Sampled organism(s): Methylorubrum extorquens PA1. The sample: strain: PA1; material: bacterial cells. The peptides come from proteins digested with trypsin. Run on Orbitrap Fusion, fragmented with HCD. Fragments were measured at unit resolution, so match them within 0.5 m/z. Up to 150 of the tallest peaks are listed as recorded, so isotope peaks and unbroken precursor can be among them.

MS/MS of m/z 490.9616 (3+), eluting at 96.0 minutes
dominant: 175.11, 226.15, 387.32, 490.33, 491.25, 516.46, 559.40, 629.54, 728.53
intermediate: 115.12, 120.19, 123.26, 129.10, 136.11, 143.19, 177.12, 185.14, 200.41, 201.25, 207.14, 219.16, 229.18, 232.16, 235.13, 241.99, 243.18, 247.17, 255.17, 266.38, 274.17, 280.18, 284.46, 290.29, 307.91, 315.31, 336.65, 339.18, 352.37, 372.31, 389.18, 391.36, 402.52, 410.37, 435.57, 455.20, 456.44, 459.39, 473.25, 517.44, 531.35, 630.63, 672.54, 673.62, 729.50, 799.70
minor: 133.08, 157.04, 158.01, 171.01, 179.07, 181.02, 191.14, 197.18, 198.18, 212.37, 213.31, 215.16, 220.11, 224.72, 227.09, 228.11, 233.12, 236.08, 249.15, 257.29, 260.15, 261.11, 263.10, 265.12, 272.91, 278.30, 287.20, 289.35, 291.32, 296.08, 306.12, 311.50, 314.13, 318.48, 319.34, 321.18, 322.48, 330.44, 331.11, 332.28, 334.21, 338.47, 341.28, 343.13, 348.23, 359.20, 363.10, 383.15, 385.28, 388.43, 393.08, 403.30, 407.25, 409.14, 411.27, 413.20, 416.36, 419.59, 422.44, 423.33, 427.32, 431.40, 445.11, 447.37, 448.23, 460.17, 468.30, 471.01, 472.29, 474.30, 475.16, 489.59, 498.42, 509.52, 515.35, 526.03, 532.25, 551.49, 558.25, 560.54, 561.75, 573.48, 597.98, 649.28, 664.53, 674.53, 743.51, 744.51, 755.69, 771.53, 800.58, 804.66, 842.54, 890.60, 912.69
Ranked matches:
#1 YAVPQIAVLELVR	99%
Modified residues: none | Calculated mass: 1469.8606 Da | Mass error: +1.6 ppm | Intensity explained: 30% | Bond coverage: 11 of 12 | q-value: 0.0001 | Precursor neutral mass: 1469.863 Da | Residues the ladder does not order: Y1-A2
What each peak is: 175.11 y1 | 274.17 y2 | 387.32 y3 | 516.46 y4 | 629.54 y5 | 728.53 y6 | 799.70 y7 | 912.69 y8 | 235.13 b2 | 334.21 b3 | 431.40 b4 | 559.40 b5 | 672.54 b6 | 743.51 b7 | 372.31 b7^2 | 842.54 b8 | 388.43 y3 iso1 | 517.44 y4 iso1 | 560.54 b5 iso1 | 630.63 y5 iso1 | 729.50 y6 iso1 | 800.58 y7 iso1